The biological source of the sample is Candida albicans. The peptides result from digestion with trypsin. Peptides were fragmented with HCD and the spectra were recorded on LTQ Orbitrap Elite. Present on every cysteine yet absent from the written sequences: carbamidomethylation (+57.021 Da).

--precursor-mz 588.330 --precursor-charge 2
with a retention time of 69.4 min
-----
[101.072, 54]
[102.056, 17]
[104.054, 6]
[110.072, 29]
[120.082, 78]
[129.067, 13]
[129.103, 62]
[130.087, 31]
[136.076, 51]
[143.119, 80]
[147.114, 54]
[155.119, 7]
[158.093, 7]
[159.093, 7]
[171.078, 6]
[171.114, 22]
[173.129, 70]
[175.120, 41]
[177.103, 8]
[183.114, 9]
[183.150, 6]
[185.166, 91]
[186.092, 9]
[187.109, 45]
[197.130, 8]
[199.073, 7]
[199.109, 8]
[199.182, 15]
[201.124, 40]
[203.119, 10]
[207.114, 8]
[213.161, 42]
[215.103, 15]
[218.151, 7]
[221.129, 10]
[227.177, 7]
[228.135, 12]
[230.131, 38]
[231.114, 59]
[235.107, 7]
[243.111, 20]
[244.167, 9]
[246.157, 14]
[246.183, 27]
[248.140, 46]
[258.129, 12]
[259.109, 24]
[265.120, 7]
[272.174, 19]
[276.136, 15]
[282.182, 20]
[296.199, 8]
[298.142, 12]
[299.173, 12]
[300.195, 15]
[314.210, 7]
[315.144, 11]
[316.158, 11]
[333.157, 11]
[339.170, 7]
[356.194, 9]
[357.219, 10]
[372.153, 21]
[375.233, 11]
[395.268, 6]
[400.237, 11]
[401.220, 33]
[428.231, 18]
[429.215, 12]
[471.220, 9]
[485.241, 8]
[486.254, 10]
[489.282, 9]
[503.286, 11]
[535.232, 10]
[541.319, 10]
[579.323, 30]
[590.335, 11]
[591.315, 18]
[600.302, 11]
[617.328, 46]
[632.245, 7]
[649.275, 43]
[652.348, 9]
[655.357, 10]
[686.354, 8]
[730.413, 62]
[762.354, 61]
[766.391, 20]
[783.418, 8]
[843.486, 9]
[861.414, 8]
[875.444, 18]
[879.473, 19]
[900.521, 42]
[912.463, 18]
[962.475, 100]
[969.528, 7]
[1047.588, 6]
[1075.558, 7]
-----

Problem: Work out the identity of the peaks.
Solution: 147.11 [y(1)] | 246.18 [y(2)] | 503.29 [y(4)] | 617.33 [y(5)] | 730.41 [y(6)] | 900.52 [y(8)] | 1047.59 [y(9)] | 276.14 [b(2)] | 333.16 [b(3)] | 129.10 [y(1)-H2O] | 130.09 [y(1)-NH3] | 357.22 [y(3)-H2O] | 486.25 [y(4)-NH3] | 600.30 [y(5)-NH3] | 259.11 [b(2)-NH3] | 315.14 [b(3)-H2O] | 428.23 [b(4)-H2O] | 429.22 [b(4)-NH3] | 541.32 [b(5)-H2O] | 655.36 [b(6)-H2O] | 783.42 [b(7)-H2O] | 912.46 [b(8)-H2O] | 101.07 [a(1)] | 248.14 [a(2)] | 579.32 [precursor-H2O²⁺] | 356.19 [int(INQ)] | 372.15 [int(NQE)] | 471.22 [int(NQEV)] | 485.24 [int(INQE)] | 102.06 [Imm-E] | 120.08 [Imm-F]

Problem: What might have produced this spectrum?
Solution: QFGIINQEVK 99%

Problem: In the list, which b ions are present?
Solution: b2 and b3.

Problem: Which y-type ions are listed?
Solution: y1, y2, y4, y5, y6, y8 and y9.

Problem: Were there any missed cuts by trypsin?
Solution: None present.

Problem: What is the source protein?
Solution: Uncharacterized protein (CAALFM_C105210CA, A0A1D8PDG9), residues 320 to 329.